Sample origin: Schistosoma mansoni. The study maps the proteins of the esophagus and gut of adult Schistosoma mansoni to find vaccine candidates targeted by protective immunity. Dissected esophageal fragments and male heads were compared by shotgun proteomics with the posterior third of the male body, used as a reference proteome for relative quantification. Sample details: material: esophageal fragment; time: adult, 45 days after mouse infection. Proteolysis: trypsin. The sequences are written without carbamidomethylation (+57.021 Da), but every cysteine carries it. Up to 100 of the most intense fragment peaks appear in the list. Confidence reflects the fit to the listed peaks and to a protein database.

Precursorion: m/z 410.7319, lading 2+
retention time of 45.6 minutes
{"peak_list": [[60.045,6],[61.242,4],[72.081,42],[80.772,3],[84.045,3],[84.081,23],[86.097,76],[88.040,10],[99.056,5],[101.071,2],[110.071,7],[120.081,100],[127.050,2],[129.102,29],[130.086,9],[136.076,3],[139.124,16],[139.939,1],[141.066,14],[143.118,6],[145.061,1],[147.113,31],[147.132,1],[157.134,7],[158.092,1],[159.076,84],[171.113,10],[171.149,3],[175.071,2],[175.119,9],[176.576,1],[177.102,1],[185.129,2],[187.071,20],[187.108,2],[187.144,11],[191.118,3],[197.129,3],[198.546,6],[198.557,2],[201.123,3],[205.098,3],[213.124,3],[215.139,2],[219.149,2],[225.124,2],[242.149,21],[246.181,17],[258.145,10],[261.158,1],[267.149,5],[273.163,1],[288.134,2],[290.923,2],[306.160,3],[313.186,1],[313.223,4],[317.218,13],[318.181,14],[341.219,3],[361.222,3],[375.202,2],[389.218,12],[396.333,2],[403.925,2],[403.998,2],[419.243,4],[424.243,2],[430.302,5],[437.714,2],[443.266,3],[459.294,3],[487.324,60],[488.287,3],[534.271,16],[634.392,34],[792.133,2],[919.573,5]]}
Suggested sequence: DAFGLAVK
Certainty: 99%
Other candidates: n/a
Calculated monoisotopic mass: 819.4491 Da | Precursor error: +0.2 ppm | Matched intensity: 75% | Bond coverage: 6 of 7 | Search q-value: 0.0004 | Precursor neutral mass: 819.449 Da
Matched peaks: 147.113 (y1); 246.181 (y2); 317.218 (y3); 430.302 (y4); 487.324 (y5); 634.392 (y6); 187.071 (b2); 129.102 (y1-18); 130.086 (y1-17); 88.040 (a1); 159.076 (a2); 143.118 (internal GL-28); 157.134 (internal LA-28); 171.113 (internal GL); 177.102 (internal FG-28); 185.129 (internal LA); 205.098 (internal FG); 242.149 (internal GLA); 318.181 (internal FGL); 341.219 (internal GLAV); 389.218 (internal AFGL); 72.081 (imm. V); 84.081 (imm. K-17); 86.097 (imm. L/I); 120.081 (imm. F)